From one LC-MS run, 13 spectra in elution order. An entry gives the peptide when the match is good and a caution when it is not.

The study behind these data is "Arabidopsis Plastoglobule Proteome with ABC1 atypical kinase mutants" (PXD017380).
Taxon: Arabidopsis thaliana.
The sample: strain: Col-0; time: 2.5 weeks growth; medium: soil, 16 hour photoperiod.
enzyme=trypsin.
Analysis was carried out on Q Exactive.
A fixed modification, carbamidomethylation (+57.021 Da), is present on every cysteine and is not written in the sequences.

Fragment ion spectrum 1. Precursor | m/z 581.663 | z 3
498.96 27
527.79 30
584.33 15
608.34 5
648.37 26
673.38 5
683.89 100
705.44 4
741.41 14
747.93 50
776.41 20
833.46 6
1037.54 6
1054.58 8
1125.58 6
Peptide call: TFKAQIPVNATSPGRR
Certainty: 0.90
Backbone bonds with an ion: 6 of 15 | Protein: Probable plastid-lipid-associated protein 10, chloroplastic (PAP10, Q8W4F1) | Protein's organism: Arabidopsis thaliana | Residues the ladder does not order: T1-F2, P7-A10, T11-R16
Peak assignments: 673.38 -> y6 | 1054.58 -> y10 | 527.79 -> y10^2 | 584.33 -> y11^2 +I | 648.37 -> y12^2 +Q | 683.89 -> y13^2 +A | 747.93 -> y14^2 +K | 498.96 -> y14^3 | 1037.54 -> y10-NH3 | 776.41 -> b15-NH3^2

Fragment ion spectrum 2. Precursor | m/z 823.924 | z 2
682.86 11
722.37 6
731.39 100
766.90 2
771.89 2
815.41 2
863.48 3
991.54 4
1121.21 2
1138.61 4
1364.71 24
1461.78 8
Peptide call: NAPPEFQNTKLMTR
Certainty: 0.90
Backbone bonds with an ion: 6 of 13 | Protein: Oxygen-evolving enhancer protein 1-1, chloroplastic (PSBO1, P23321) | Protein's organism: Arabidopsis thaliana | Residues the ladder does not order: P4-E5, N8-R14
Peak assignments: 863.48 -> y7 | 991.54 -> y8 +Q | 1138.61 -> y9 +F | 1364.71 -> y11 +PE | 682.86 -> y11^2 | 1461.78 -> y12 +P | 731.39 -> y12^2 | 766.90 -> y13^2 +A | 722.37 -> y12-H2O^2 | 815.41 -> precursor-NH3^2

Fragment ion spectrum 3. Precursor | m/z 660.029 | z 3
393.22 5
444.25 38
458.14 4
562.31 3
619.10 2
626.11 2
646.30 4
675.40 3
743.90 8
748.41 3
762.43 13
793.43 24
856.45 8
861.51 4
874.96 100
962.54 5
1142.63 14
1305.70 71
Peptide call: TKYVIRPYTPISDPEAK
Certainty: 0.90
Backbone bonds with an ion: 6 of 16 | Protein: NADH-cytochrome b5 reductase-like protein (CBR2, P83291) | Protein's organism: Arabidopsis thaliana | Residues the ladder does not order: T1-K2, I5-T9, P10-I11, S12-D13, P14-K17
Peak assignments: 444.25 -> y4 | 646.30 -> y6 +SD | 856.45 -> y8 +PI | 743.90 -> y13^2 | 793.43 -> y14^2 +V | 874.96 -> y15^2 +Y | 393.22 -> b3 +TKY

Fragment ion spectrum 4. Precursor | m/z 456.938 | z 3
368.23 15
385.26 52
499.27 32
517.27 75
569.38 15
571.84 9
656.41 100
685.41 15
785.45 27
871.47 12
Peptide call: SRVSSPVSALPLR
Certainty: 0.90
Backbone bonds with an ion: 5 of 12 | Protein: Haloacid dehalogenase-like hydrolase domain-containing protein At4g39970 (At4g39970, Q680K2) | Protein's organism: Arabidopsis thaliana | Residues the ladder does not order: S1-S5, P6-V7, P11-R13
Peak assignments: 385.26 -> y3 +PLR | 569.38 -> y5 +AL | 656.41 -> y6 +S | 517.27 -> b5 | 871.47 -> b9 | 368.23 -> y3-NH3 | 499.27 -> b5-H2O

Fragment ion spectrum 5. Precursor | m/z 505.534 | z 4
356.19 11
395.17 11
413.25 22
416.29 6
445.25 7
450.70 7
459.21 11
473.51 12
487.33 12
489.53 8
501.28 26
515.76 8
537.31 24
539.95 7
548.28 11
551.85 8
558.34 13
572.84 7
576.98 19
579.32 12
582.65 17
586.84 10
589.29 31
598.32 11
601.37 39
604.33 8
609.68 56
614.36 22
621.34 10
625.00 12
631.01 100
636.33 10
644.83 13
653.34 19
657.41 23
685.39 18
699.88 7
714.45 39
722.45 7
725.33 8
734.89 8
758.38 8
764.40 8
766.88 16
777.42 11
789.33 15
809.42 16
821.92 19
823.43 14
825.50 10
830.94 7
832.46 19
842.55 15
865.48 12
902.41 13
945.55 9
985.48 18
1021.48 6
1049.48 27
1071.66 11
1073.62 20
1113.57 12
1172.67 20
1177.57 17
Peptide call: KPGM[Oxidation]TRDDLFKINAGIVK
Certainty: 0.99
Backbone bonds with an ion: 10 of 17 | Residues the ladder does not order: P2-D8, I16-V17
Peak assignments: 416.29 -> y4 | 487.33 -> y5 +A | 601.37 -> y6 +N | 714.45 -> y7 +I | 842.55 -> y8 +K | 551.85 -> y10^2 +LF | 631.01 -> y17^3 | 473.51 -> y17^4 | 459.21 -> b8^2 | 515.76 -> b9^2 +L | 1177.57 -> b10 +F | 589.29 -> b10^2 | 653.34 -> b11^2 +K | 766.88 -> b13^2 +IN | 830.94 -> b15^2 +AG | 625.00 -> b17^3 +IV | 450.70 -> b8-NH3^2 | 1113.57 -> b10-CH4SO | 644.83 -> b11-NH3^2 | 758.38 -> b13-NH3^2 | 821.92 -> b15-H2O^2 | 489.53 -> precursor-CH4SO^4 | 501.28 -> precursor-NH3^4

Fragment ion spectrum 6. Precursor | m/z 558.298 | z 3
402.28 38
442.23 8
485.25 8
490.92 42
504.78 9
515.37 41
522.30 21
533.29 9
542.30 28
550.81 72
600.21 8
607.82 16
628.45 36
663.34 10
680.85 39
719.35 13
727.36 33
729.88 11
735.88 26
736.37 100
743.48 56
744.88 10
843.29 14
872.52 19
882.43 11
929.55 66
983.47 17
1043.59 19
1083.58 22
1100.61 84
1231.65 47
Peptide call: ALQEMGNGEDLLVKR
Certainty: 0.99
Backbone bonds with an ion: 11 of 14 | Residues the ladder does not order: A1-L2, V13-R15
Peak assignments: 402.28 -> y3 +VKR | 515.37 -> y4 +L | 628.45 -> y5 +L | 743.48 -> y6 +D | 872.52 -> y7 +E | 929.55 -> y8 +G | 1043.59 -> y9 +N | 522.30 -> y9^2 | 1100.61 -> y10 +G | 550.81 -> y10^2 | 1231.65 -> y11 +M | 680.85 -> y12^2 +E | 744.88 -> y13^2 +Q | 442.23 -> b4 | 1083.58 -> y10-NH3 | 542.30 -> y10-NH3^2 | 607.82 -> y11-NH3^2 | 735.88 -> y13-H2O^2 | 736.37 -> y13-NH3^2

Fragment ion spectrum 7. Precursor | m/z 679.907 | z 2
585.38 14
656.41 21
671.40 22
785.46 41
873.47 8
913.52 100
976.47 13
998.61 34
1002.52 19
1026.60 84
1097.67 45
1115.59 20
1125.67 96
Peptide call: RTLTLAEQLVSK
Certainty: 0.99
Backbone bonds with an ion: 6 of 11 | Residues the ladder does not order: R1-L5, S11-K12
Peak assignments: 585.38 -> b5 | 656.41 -> b6 +A | 785.46 -> b7 +E | 913.52 -> b8 +Q | 1026.60 -> b9 +L | 1125.67 -> b10 +V | 1097.67 -> a10 | 671.40 -> precursor-NH3^2

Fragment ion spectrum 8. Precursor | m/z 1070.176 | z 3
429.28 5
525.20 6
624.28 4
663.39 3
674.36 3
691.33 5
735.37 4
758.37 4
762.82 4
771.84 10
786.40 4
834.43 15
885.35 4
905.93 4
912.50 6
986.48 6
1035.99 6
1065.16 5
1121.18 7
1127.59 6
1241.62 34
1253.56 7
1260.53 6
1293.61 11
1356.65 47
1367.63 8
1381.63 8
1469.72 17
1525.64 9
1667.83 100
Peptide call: TYMEVKGTGTANQCPTIDGGSETFSFKPGK
Certainty: 0.90
Backbone bonds with an ion: 11 of 29 | Protein: Oxygen-evolving enhancer protein 1-1, chloroplastic (PSBO1, P23321) | Protein's organism: Arabidopsis thaliana | Residues the ladder does not order: T1-E4, K6-N12, P15-T16, S21-F24, S25-F26, K27-K30
Peak assignments: 429.28 -> y4 | 663.39 -> y6 +SF | 1127.59 -> y10 | 1241.62 -> y12 +GG | 1356.65 -> y13 +D | 1469.72 -> y14 +I | 735.37 -> y14^2 | 1667.83 -> y16 +PT | 834.43 -> y16^2 | 525.20 -> b4 | 624.28 -> b5 +V | 1253.56 -> b12 | 1381.63 -> b13 +Q | 691.33 -> b13^2 | 905.93 -> y17-NH3^2 | 762.82 -> b14-NH3^2

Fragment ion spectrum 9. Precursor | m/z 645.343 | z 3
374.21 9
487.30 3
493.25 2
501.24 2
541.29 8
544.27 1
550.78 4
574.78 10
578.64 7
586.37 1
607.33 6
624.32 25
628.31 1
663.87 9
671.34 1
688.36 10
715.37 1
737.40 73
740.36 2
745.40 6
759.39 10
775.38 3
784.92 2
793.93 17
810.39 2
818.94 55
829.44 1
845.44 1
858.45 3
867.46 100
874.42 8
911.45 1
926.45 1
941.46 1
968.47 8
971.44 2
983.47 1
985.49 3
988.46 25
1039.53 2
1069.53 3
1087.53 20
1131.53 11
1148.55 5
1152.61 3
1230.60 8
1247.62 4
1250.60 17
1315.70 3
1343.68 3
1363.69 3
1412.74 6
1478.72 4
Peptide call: TVPYLIVYGTAYRDRF
Certainty: 0.90
Backbone bonds with an ion: 6 of 15 | Residues the ladder does not order: T1-V2, G9-F16
Peak assignments: 985.49 -> y8 | 493.25 -> y8^2 | 1148.55 -> y9 +Y | 574.78 -> y9^2 | 1247.62 -> y10 +V | 624.32 -> y10^2 | 737.40 -> y12^2 +LI | 818.94 -> y13^2 +Y | 867.46 -> y14^2 +P | 578.64 -> y14^3 | 810.39 -> y6-NH3 | 911.45 -> y7-NH3 | 968.47 -> y8-NH3 | 1131.53 -> y9-NH3 | 1230.60 -> y10-NH3 | 1343.68 -> y11-NH3 | 858.45 -> y14-H2O^2 | 374.21 -> int. PYL
Further peaks fit a co-eluting peptide: LASLADLYVNDAFGTAHR, 3+, precursor 645.33. Ions: 541.29 -> y5 | 688.36 -> y6 | 759.39 -> y7 | 874.42 -> y8 | 988.46 -> y9 | 1087.53 -> y10 | 1250.60 -> y11 | 1363.69 -> y12 | 1478.72 -> y13

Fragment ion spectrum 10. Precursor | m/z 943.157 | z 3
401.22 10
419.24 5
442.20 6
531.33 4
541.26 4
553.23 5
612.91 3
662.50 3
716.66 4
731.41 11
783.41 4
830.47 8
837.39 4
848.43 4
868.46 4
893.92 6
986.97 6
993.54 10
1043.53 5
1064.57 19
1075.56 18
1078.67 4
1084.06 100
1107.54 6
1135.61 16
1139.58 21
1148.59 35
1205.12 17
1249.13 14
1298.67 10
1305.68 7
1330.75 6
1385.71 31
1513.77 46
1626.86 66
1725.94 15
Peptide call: FALSIEPTNEVLQSYAAYVAELRDK
Certainty: 0.99
Backbone bonds with an ion: 13 of 24 | Residues the ladder does not order: F1-S4, P7-V11, A20-E21, L22-K25
Peak assignments: 531.33 -> y4 | 731.41 -> y6 +AE | 830.47 -> y7 +V | 993.54 -> y8 +Y | 1064.57 -> y9 +A | 1135.61 -> y10 +A | 1298.67 -> y11 +Y | 1385.71 -> y12 +S | 1513.77 -> y13 +Q | 1626.86 -> y14 +L | 1084.06 -> y19^2 | 1148.59 -> y20^2 +E | 1205.12 -> y21^2 +I | 1139.58 -> y20-H2O^2 | 401.22 -> b4-H2O

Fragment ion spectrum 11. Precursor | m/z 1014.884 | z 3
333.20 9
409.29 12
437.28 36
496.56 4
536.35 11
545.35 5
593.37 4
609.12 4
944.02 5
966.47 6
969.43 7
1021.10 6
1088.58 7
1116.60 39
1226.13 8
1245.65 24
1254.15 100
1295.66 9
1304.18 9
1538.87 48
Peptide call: [Gln->pyro-Glu]-QIVLVGSMGGTNINHPLNSIGNANILVWK
Certainty: 0.90
Backbone bonds with an ion: 7 of 28 | Residues the ladder does not order: Q1-L4, S7-M8, G9-H15, P16-I25, L26-V27, W28-K29
Peak assignments: 333.20 -> y2 +WK | 545.35 -> y4 +LV | 1538.87 -> y14 | 1116.60 -> y21^2 | 1254.15 -> y24^2 +GSM | 437.28 -> b4 | 536.35 -> b5 +V | 593.37 -> b6 +G | 1245.65 -> y24-NH3^2 | 409.29 -> a4

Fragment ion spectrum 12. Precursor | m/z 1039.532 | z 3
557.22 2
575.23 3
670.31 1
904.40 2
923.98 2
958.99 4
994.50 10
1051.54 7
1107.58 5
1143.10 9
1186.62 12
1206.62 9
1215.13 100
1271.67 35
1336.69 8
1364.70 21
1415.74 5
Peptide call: ATDTGEIGSALLAAEEAIEDVEETERLKR
Certainty: 0.90
Backbone bonds with an ion: 8 of 28 | Residues the ladder does not order: A1-T4, G5-E6, A14-R29
Peak assignments: 958.99 -> y16^2 | 994.50 -> y17^2 +A | 1107.58 -> y19^2 +LL | 1143.10 -> y20^2 +A | 1186.62 -> y21^2 +S | 1215.13 -> y22^2 +G | 1271.67 -> y23^2 +I | 1364.70 -> y25^2 +GE | 575.23 -> b6 | 1206.62 -> y22-NH3^2 | 557.22 -> b6-H2O | 670.31 -> b7-H2O

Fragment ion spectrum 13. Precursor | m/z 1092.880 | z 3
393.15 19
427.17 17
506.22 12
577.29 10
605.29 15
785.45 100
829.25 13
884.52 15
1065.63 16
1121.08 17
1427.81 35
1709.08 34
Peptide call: YNDLVTDM[Oxidation]TNM[Oxidation]GYSLVGYLPLVPVDDIVK
Certainty: 0.60
Other possibilities: another sequence or form (0.40)
Peak assignments: 785.45 -> y7 | 884.52 -> y8 +V | 1427.81 -> y13 | 393.15 -> b3 +YND | 506.22 -> b4 +L | 605.29 -> b5 +V